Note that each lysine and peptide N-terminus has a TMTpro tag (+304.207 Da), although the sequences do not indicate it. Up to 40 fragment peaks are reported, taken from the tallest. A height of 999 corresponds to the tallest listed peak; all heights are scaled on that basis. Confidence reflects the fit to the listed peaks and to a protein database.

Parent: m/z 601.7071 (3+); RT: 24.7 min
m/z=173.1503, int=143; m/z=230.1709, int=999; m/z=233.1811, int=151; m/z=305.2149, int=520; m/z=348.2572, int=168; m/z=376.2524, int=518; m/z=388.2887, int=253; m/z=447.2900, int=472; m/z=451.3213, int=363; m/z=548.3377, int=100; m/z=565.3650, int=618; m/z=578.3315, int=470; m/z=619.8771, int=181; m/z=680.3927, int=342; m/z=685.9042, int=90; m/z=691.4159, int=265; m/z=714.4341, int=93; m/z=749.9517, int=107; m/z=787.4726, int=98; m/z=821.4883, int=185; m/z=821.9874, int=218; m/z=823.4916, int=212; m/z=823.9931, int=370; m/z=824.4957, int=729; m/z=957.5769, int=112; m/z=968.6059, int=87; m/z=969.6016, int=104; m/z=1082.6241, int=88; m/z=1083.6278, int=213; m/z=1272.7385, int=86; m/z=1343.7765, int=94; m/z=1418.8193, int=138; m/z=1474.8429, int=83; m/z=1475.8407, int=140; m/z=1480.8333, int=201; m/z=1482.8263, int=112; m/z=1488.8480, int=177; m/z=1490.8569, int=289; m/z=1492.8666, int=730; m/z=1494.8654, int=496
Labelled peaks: y2+ (565.3650), intact tag (305.2149), b1+ (376.2524), b2+ (447.2900), b3+ (578.3315), y1+ (451.3213), y3+ (680.3927), b4+ (691.4159), b6++ (619.8771), a1+ (348.2572), y2-NH3+ (548.3377), y7++ (714.4341)
Proposed peptide: AAMLKDNK [confident, 99%]
Modifications: only the fixed ones; Elemental formula: C61[13C]21H142N14[15N]6O21S; Theoretical neutral mass: 1802.0906 Da; Intensity explained: 38%; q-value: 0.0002; Taxon: Mus musculus

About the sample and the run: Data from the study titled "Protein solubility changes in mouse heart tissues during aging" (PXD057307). Sample source (organism): Mus musculus. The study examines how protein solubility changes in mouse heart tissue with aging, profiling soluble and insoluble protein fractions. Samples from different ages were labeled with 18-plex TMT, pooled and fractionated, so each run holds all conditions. Experimental condition: material: heart tissue; fraction: 31. Proteins were proteolysed with trypsin. Instrument: Q Exactive HF; fragmentation: HCD.